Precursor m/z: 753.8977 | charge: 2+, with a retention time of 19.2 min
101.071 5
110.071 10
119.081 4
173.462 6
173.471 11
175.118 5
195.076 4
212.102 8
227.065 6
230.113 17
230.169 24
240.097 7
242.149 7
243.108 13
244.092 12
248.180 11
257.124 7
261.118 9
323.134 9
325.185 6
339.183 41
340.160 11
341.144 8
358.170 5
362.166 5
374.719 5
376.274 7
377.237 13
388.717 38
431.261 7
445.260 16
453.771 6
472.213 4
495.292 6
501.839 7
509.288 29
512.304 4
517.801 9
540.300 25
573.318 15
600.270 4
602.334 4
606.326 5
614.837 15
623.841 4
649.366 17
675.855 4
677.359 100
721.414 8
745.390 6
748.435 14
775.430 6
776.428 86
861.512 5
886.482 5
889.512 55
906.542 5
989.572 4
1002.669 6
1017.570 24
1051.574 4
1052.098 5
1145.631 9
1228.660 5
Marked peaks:
- 261.118: y2+
- 362.166: y3+
- 377.237: b1+
- 540.300: b2+
- 677.359: b3+
- 776.428: b4+
- 889.512: b5+
- 445.260: b5++
- 1017.570: b6+
- 509.288: b6++
- 1145.631: b7+
- 573.318: b7++
- 623.841: b8++
- 243.108: y2-H2O+
- 244.092: y2-NH3+
- 472.213: y4-H2O+
- 600.270: y5-H2O+
- 1228.660: b8-H2O+
- 614.837: b8-H2O++
- 512.304: a2+
- 649.366: a3+
- 748.435: a4+
- 861.512: a5+
- 989.572: a6+
- 745.390: parent-NH3++
- 212.102: int. QT-H2O
- 230.113: int. QT
- 242.149: int. IQ
- 257.124: int. QQ
- 340.160: int. QQT-H2O
- 358.170: int. QQT
- 101.071: immonium Q
- 110.071: immonium H
- 230.169: cleaved tag
Proposed peptide: [TMT6plex]-FYHVIQQTQN [99%]
Calculated monoisotopic mass: 1505.7830 Da
Precursor mass error: -1.4 ppm
Intensity explained: 69%
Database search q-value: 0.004
Protein match: MEMO1 family protein (CTHT_0048080, G0SAX0)
Protein positions: 269-278
Organism: Chaetomium thermophilum
Neutral mass: 1505.781 Da
Termini: one end was not made by the enzyme
Order not shown by the fragments: Q9-N10

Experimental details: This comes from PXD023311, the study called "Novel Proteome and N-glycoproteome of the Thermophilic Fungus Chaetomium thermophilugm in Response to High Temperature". Sample organism: Thermochaetoides thermophila. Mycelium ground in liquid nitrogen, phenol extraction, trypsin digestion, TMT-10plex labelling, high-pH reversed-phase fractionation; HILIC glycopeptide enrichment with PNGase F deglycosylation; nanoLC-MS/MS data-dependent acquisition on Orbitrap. Conditions of this sample: strain: CGMCC 3.17990; material: mycelium; medium: CCM medium; time: 3 days growth; temperature: 30, 50 and 55 °C mixed in one TMT set; fraction: 17. Digestion: trypsin. Instrument: Q Exactive Plus (fragmentation by HCD).